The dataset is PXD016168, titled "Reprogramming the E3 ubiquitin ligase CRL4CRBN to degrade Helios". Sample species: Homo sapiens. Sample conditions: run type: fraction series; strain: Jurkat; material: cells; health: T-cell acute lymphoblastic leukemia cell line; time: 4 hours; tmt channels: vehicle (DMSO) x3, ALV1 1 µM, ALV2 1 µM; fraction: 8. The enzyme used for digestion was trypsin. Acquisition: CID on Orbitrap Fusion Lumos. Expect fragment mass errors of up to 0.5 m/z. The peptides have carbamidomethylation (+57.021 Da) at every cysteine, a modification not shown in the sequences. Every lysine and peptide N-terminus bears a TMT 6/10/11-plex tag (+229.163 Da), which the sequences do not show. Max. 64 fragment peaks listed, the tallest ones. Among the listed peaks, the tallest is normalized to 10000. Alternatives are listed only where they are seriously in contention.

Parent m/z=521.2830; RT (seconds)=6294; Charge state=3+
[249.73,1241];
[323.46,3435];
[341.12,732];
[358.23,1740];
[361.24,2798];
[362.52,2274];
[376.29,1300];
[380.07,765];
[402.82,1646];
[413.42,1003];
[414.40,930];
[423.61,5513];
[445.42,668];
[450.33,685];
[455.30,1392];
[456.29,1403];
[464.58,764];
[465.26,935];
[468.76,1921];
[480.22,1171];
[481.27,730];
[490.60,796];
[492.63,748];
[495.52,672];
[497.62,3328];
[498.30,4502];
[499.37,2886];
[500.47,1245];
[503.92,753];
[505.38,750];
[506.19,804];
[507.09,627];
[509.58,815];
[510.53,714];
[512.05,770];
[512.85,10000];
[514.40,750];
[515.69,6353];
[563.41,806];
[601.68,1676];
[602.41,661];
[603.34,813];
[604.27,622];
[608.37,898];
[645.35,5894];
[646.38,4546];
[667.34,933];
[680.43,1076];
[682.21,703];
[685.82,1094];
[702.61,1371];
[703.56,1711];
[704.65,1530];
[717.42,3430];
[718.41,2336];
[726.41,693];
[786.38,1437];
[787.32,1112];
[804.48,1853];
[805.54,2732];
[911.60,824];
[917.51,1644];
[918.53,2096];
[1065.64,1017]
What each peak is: prec-H2O 3+ (515.69), y(5) (645.35), y(7) 2+ (423.61), y(4) (498.30), y(5) 2+ (323.46), b(4) (717.42), y(3) (361.24), b(5) (804.48), b(1) (358.23), b(5) 2+ (402.82), b(6) (917.51), b(5)-H2O (786.38), b(2) (455.30), y(4) 2+ (249.73), b(6)-H2O 2+ (450.33), b(3) (602.41)
Candidates, best first:
* QPFDSIFHSVR	confident
Calculated monoisotopic mass: 1560.8252 Da
Explained intensity: 39%
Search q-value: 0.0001
Protein match: E3 ubiquitin-protein ligase Topors (TOPORS, Q9NS56)
Organism: Homo sapiens
Measured neutral mass: 1560.827 Da